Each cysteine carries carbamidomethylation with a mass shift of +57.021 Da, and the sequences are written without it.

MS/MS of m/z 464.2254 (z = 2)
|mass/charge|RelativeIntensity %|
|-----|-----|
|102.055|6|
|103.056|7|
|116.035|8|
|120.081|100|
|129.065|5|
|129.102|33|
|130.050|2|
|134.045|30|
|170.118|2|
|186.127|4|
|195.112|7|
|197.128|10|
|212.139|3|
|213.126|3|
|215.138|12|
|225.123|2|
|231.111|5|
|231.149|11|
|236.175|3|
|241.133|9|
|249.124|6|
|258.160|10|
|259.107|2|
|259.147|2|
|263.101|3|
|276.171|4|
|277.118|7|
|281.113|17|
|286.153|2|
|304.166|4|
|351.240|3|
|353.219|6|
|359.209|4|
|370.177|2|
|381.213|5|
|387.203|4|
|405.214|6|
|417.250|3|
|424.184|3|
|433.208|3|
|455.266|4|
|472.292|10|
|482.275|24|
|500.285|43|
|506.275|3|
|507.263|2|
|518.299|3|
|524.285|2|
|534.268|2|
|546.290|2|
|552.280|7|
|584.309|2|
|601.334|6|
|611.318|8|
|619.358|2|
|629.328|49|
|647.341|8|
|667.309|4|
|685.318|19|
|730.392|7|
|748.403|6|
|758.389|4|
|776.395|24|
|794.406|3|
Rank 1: KNS[Phospho]FVPR, 40%
Interpreted peaks:
- 120.081: imm F
- 518.299: y4
- 667.309: y5-H2O
- 685.318: y5

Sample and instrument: Sample details: organism: Physcomitrella patens. The protein sample was treated with trypsin for digestion. The spectra were recorded on TripleTOF 5600.